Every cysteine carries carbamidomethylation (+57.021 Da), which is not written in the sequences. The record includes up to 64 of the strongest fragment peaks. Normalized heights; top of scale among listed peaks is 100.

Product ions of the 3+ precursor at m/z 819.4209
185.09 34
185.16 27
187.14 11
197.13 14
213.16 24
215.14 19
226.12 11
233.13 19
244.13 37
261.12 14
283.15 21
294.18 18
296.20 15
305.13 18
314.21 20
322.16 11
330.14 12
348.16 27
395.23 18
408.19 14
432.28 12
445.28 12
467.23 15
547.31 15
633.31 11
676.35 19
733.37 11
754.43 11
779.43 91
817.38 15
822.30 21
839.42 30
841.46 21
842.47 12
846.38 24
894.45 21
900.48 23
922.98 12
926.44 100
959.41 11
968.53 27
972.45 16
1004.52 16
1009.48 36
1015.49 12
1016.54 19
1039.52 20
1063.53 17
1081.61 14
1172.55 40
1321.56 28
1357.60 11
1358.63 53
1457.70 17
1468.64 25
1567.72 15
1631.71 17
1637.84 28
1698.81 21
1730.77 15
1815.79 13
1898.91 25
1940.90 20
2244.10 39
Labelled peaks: 432.28 y4; 547.31 y5 +D; 676.35 y6 +E; 839.42 y7 +Y; 926.44 y8 +S; 1039.52 y9 +I; 1698.81 y15; 1898.91 y17 +SI; 1015.49 y18^2 +M; 2244.10 y20 +TL; 213.16 b2 +VL; 314.21 b3 +T; 1063.53 y19-NH3^2; 296.20 b3-H2O; 185.16 a2
Assignment: VLTLMSIGKETDEISYEDLATK, 0.99
Calculated monoisotopic mass: 2455.2404 Da
Precursor mass error: +0.2 ppm
Share of listed intensity explained: 28%
Bond coverage: 11 of 21
Protein: Eukaryotic translation initiation factor 3 subunit M (v1g192238, A7SPX9)
Protein positions: 281-302
Taxon: Nematostella vectensis

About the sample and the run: Sample from Nematostella vectensis. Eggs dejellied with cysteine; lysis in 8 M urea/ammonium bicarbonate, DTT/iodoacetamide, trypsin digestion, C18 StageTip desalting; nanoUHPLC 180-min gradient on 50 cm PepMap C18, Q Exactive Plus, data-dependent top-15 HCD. Protein cleavage by trypsin. Charge deconvolution was applied to those fragments whose charge was readable.